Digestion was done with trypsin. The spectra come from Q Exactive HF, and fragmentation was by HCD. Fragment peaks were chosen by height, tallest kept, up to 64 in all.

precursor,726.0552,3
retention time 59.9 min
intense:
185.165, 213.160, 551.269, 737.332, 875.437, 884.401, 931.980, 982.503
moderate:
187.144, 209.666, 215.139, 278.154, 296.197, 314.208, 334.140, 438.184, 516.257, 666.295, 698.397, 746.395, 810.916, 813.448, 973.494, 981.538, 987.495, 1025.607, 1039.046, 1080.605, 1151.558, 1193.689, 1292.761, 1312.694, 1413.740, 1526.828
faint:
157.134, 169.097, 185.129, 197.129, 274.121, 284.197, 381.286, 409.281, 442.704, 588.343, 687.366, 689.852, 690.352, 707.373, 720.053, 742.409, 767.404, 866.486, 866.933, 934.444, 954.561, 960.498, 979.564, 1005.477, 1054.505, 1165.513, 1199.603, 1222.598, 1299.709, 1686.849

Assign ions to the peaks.
278.15 y2 +MK, 438.18 y3 +C[Carbamidomethyl], 551.27 y4 +L, 666.30 y5 +D, 737.33 y6 +A, 884.40 y7 +F, 442.70 y7++, 1054.51 y9 +AV, 1151.56 y10 +P, 1222.60 y11 +A, 689.85 y12++ +R, 746.40 y13++ +L, 810.92 y14++ +E, 875.44 y15++ +E, 931.98 y16++ +L, 982.50 y17++ +T, 1039.05 y18++ +L, 213.16 b2 +VL, 314.21 b3 +T, 954.56 b8, 1025.61 b9 +A, 1193.69 b11 +PA, 1292.76 b12 +V, 813.45 b15++ +FAD, 973.49 y17-H2O++, 296.20 b3-H2O, 409.28 b4-H2O, 588.34 b11-H2O++, 185.17 a2, 720.05 p-H2O+++, 169.10 int AP, 187.14 int LT-CO, 197.13 int LT-H2O, 215.14 int LT, 274.12 int LC[Carbamidomethyl], 334.14 int FAD, 690.35 y12++ 13C

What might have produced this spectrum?
VLTLEELRAPAVFADLC[Carbamidomethyl]MK, secure

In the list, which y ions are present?
y2, y3, y4, y5, y6, y7, y9, y10, y11, y12, y13, y14, y15, y16, y17 and y18.

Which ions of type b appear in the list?
b2, b3, b8, b9, b11, b12 and b15.

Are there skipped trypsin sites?
1, namely after R8.